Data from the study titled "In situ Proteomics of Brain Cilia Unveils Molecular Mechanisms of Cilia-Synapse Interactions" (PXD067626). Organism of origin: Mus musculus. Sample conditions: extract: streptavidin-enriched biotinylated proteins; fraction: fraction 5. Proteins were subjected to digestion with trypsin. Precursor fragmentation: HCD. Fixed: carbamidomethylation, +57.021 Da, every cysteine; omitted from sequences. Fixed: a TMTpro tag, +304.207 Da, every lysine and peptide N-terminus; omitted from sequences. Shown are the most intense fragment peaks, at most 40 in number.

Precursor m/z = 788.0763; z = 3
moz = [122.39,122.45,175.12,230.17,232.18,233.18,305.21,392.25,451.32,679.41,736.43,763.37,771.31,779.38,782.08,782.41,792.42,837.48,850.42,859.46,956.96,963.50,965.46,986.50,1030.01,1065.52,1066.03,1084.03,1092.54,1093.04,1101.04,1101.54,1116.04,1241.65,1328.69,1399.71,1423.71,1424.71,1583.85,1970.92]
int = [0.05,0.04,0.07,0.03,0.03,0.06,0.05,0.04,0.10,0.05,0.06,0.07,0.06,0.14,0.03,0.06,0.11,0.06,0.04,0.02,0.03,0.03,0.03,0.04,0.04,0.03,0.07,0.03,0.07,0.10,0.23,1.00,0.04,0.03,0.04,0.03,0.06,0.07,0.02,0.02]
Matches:
1. SSQGDALASGPVETGPMK and a sodium ion in place of a proton (+21.982 Da), position not fixed by the fragments - high
Protein: Serine/threonine-protein kinase mTOR (Mtor, Q9JLN9)
Position in protein: 1239-1256
Precursor neutral mass: 2361.207 Da
Annotation:
451.32 y1
679.41 y3
736.43 y4
837.48 y5
1241.65 y9
1328.69 y10
1399.71 y11
1583.85 y13
792.42 y13++
392.25 b1
779.38 b5
850.42 b6
963.50 b7
782.08 parent-H2O+++
782.41 parent-NH3+++
305.21 intact tag